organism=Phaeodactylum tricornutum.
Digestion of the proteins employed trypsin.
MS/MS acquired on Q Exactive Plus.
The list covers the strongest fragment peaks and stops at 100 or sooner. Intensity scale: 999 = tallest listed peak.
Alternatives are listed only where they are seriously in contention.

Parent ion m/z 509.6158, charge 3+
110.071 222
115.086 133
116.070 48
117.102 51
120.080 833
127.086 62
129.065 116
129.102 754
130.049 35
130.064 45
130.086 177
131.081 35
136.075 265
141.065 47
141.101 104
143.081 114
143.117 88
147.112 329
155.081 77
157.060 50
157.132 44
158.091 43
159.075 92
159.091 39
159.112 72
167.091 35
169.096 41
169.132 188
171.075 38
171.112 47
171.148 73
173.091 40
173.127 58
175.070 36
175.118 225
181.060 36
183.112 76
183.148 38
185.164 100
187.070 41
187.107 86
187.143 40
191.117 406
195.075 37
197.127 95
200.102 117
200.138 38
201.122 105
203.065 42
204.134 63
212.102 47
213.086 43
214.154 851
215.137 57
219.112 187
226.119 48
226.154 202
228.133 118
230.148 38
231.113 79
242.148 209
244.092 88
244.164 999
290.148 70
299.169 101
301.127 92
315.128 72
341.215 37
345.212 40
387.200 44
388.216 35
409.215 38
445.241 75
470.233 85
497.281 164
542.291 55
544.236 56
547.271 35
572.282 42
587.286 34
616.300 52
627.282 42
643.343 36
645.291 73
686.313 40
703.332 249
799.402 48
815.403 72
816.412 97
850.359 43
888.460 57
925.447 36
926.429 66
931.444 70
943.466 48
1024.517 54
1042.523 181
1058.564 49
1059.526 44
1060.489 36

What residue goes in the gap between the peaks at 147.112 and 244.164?
The interval measures 97.052 and matches proline (P), residue mass 97.053.

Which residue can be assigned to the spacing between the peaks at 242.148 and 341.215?
They sit 99.067 apart, and that matches valine (V) (residue mass 99.068).

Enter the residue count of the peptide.
A total of 13 residues.

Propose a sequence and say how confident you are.
(cam)-AIVQAVTHYKDPK (highly likely)

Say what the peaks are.
H immonium = 110.071; b1+ = 129.065; y1-H2O+ = 129.102; y1-NH3+ = 130.086; Y immonium = 136.075; y1+ = 147.112; a2+ = 214.154; y2-H2O+ = 226.154; b2+ = 242.148; y2+ = 244.164; int VQA = 299.169; b3+ = 341.215; int AVTH = 409.215; y11++ = 643.343; y7+ = 888.460; y9+ = 1058.564

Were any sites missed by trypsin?
Missed cleavages: 1; C-terminal to K10.

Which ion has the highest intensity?
At m/z 244.164 the ion is y2+, which denotes the last 2 residues (PK), charge 1+.

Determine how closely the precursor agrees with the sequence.
The calculated m/z comes out at 509.6157, for an error of +0.2 ppm.

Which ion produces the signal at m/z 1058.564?
Identity of m/z 1058.564: y9+ - the last 9 residues (AVTHYKDPK), charge 1+.